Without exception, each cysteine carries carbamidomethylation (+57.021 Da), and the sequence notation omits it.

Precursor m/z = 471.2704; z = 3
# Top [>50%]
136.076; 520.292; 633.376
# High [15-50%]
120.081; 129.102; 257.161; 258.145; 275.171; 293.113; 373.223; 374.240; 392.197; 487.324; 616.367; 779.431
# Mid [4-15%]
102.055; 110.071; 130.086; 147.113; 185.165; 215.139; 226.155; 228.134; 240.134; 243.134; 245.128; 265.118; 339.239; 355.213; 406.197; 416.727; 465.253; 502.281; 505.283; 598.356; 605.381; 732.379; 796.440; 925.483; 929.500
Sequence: KPFFIYELVQK, 0.99
Mods: none; Molecular formula: C71H106N14O16; Theoretical neutral mass: 1410.7911 Da; Precursor mass error: -1.2 ppm; Explained intensity: 92%; Cleavages seen: 9 of 10; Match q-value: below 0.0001; Precursor neutral mass: 1410.789 Da
Annotated peaks: 102.06 imm E, 120.08 imm F, 129.10 y1-H2O, 130.09 y1-NH3, 136.08 imm Y, 147.11 y1, 215.14 int. EL-CO, 226.16 b2, 228.13 int. VQ, 243.13 int. EL, 245.13 int. PF, 257.16 y2-H2O, 258.15 y2-NH3, 265.12 int. YE-CO, 275.17 y2, 293.11 int. YE, 355.21 b3-H2O, 373.22 b3, 374.24 y3, 392.20 int. PFF, 406.20 int. IYE, 487.32 y4, 502.28 b4-H2O, 505.28 int. PFFI, 520.29 b4, 598.36 y5-H2O, 605.38 a5, 616.37 y5, 633.38 b5, 779.43 y6, 796.44 b6, 925.48 b7

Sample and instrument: Species in the dataset: Sulfurospirillum multivorans and Sulfurospirillum cavolei NBRC 109482. Proteomics of Sulfurospirillum multivorans and Sulfurospirillum cavolei to study fermentative hydrogen production. Cells were grown on pyruvate alone (fermentation) or pyruvate with fumarate as electron acceptor (respiration), and their proteomes were compared to identify the hydrogenase and enzymes involved in fermentation. Proteolysis: trypsin. Precursors were fragmented using HCD; instrument: Orbitrap Fusion.